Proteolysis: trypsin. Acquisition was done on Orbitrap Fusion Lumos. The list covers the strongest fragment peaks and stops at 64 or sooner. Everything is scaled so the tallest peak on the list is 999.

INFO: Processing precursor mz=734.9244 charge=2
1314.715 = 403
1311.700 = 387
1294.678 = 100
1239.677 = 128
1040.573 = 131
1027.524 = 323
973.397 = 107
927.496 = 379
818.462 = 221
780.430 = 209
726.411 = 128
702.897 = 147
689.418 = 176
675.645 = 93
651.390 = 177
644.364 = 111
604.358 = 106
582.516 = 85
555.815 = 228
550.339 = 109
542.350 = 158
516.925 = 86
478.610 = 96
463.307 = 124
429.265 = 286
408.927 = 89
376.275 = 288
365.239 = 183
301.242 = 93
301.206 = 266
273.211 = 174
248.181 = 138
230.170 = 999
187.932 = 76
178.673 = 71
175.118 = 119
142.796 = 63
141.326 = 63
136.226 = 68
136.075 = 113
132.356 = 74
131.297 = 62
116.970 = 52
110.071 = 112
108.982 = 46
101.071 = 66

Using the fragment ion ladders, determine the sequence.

Precursor record: m/z 734.9244 | charge 2+ | neutral mass 1467.834 Da.

y series, read from the C-terminus, beginning at water plus a proton (19.018):
y1 376.275: +357.257 = K(+229.16)
y2 463.307: +87.032 = S
y3 550.339: +87.032 = S
y4 651.390: +101.051 = T
y5 780.430: +129.040 = E
y6 927.496: +147.066 = F
y7 1040.573: +113.077 = L/I
Delta (MH+ - last y): 428.27 = a gap consistent with A + Q, after taking off the terminal +229.16

Beginning at a proton (1.007), read the b ions from the N-terminus:
b1 301.206: +300.199 = A with the terminal +229.16
b2 429.265: +128.059 = Q
b3 542.350: +113.085 = L/I
b4 689.418: +147.068 = F
b5 818.462: +129.044 = E

(+229.16)-AQLFETSSK(+229.16), calculated mass 1467.834 Da, is the peptide that was matched. The masses do not tell L from I, so that choice is not read from the ladders.

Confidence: almost certain, 99%
Identified fragments: Q immonium 101.071 | whole tag 230.170 | a1+ 273.211 | b1+ 301.206 | y1+ 376.275 | b2+ 429.265 | y2+ 463.307 | b3+ 542.350 | y3+ 550.339 | y4+ 651.390 | b4+ 689.418 | parent-NH3++ 726.411 | y5+ 780.430 | b5+ 818.462 | y6+ 927.496 | y7+ 1040.573